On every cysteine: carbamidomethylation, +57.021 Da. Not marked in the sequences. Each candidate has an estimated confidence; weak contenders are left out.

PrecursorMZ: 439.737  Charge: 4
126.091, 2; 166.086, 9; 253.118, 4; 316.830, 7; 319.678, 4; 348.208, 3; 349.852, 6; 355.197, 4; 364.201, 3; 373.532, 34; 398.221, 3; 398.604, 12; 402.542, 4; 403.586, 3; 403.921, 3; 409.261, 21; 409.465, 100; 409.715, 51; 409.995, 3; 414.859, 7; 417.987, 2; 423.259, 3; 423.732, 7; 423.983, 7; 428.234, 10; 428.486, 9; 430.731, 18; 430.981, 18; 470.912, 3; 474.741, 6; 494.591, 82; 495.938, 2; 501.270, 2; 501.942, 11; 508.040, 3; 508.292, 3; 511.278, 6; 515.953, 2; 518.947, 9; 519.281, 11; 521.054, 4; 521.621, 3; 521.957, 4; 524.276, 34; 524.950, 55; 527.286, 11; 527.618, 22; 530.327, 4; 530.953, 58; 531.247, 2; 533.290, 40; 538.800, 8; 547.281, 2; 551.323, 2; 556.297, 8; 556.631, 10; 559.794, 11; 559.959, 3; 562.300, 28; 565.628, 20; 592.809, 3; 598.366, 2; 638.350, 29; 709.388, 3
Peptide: ASGARHRPDVASKVASF (very high, 99%)
Modified residues: none | Elemental formula: C75H122N26O23 | Bond coverage: 8 of 16 | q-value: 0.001 | Protein match: Uncharacterized protein (CHLRE_09g415550v5, A8J4Z4) | Position in protein: 379-395 | Species: Chlamydomonas reinhardtii | Neutral mass: 1754.919 Da
Annotated peaks:
166.086 → y1
253.118 → y2
551.323 → y5
638.350 → y6
319.678 → y6 2+
709.388 → y7
355.197 → y7 2+
533.290 → y15 3+
562.300 → y16 3+
474.741 → b9 2+
316.830 → b9 3+
524.276 → b10 2+
349.852 → b10 3+
559.794 → b11 2+
373.532 → b11 3+
402.542 → b12 3+
501.942 → b15 3+
530.953 → b16 3+

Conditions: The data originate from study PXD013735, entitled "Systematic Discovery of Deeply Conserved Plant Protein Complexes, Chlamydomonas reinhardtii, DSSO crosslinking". The sample is from Chlamydomonas reinhardtii. Sample details: run type: fraction series; strain: UTEX 90; material: whole-cell native extract; treatment: DSSO crosslinking (0.5 mM, 1 hour); extract: size exclusion chromatography fraction of native extract; fraction: SEC fraction 6. The protein sample was treated with chymotrypsin for digestion. The spectra come from Orbitrap Fusion Lumos, and fragmentation was by CID.